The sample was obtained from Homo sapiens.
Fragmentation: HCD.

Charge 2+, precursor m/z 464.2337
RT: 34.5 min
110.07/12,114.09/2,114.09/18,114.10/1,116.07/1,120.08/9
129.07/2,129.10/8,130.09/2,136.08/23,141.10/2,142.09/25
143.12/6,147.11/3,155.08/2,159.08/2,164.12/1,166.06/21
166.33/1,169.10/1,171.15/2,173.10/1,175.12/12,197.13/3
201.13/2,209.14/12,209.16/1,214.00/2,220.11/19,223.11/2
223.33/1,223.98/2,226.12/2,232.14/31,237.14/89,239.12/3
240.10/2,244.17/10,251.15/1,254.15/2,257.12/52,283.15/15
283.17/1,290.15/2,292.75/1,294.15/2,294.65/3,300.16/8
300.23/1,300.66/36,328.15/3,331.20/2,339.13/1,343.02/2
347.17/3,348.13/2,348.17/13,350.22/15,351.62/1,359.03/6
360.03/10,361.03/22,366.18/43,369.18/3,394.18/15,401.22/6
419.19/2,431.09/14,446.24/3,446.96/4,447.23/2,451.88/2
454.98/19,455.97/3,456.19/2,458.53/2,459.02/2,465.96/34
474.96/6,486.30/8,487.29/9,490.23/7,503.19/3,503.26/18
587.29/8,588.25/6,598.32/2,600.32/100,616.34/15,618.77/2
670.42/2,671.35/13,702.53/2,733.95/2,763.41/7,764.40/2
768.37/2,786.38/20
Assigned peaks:
| m/z | ion |
|---|---|
| 175.12 | y1 +R |
| 232.14 | y2 +G |
| 347.17 | y3 +D |
| 446.24 | y4 +V |
| 503.26 | y5 +G |
| 600.32 | y6 +P |
| 300.66 | y6^2+ |
| 671.35 | y7 +A |
| 786.38 | y8 +D |
| 142.09 | b1 +[Acetyl]-V |
| 257.12 | b2 +D |
| 328.15 | b3 +A |
| 768.37 | y8-H2O |
| 114.09 | a1 |
| 300.16 | a3 |
| 254.15 | int. PGV |
| 369.18 | int. PGVD |
Best hit: [Acetyl]-VDAPGVDGR
Reliability: 0.99
Mods: acetylation on the N-terminus; Share of listed intensity explained: 37%; Backbone bonds with an ion: 8 of 8; Protein match: Sarcoplasmic/endoplasmic reticulum calcium ATPase regulator ARLN (ARLN, Q8WVX3); Protein positions: 3-11; Precursor neutral mass: 926.453 Da